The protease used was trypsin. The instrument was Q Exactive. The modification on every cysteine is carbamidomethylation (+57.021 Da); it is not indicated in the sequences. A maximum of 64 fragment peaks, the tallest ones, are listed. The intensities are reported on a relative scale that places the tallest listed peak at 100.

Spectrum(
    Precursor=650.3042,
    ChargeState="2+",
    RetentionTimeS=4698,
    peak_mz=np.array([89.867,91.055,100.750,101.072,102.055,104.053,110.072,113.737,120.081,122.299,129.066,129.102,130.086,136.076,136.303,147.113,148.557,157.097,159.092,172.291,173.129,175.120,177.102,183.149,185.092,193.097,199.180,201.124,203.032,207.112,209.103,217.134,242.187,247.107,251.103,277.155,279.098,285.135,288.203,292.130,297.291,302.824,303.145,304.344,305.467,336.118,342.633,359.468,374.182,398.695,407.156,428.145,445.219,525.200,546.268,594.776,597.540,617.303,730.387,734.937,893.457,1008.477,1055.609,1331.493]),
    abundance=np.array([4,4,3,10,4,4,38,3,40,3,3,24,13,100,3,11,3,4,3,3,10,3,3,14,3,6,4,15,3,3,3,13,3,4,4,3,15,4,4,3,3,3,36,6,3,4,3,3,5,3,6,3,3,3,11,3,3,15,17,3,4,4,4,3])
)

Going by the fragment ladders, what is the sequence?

The 2+ precursor at m/z 650.3042 corresponds to a neutral mass of 1298.594 Da.

y series read C-terminus first; origin at water plus a proton (19.018):
y2 303.145: +284.127 = a mass that would fit F + H
y3 374.182: +71.037 = A
y4 445.219: +71.037 = A
y5 546.268: +101.049 = T
y6 617.303: +71.035 = A
y7 730.387: +113.084 = L/I
y8 893.457: +163.070 = Y
y9 1008.477: +115.020 = D
Interval from the last y ion to the full peptide (MH+): 291.12 = a mass that would fit Q + Y

For the b series, read from the N-terminus and start from a proton (1.007):
b? 129.066: +128.059 = a mass that would fit Q, or A + G
b? 292.130: +163.064 = Y
b? 407.156: +115.026 = D

So far the sequence reads {128.059}YDYLATAA{284.127}, with masses in place of the unread parts. L stands for leucine or isoleucine, which have the same mass.

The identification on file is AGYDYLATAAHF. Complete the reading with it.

128.059: AG, 128.059 by calculation
284.127: HF, 284.127 by calculation
Its calculated mass is 1298.593 Da, and the precursor gives 1298.594.

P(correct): 99%
Ion assignments:
  136.076 imm(Y)
  120.081 imm(F)
  110.072 imm(H)
  303.145 y2
  730.387 y7
  617.303 y6
  279.098 internal YD
  546.268 y5
  101.072 a2
  407.156 b4
  374.182 y3
  336.118 internal GYD
  1008.477 y9
  251.103 internal YD-CO
  285.135 y2-H2O
  893.457 y8
  209.103 internal AH
  129.066 b2
  277.155 internal YL
  445.219 y4
  292.130 b3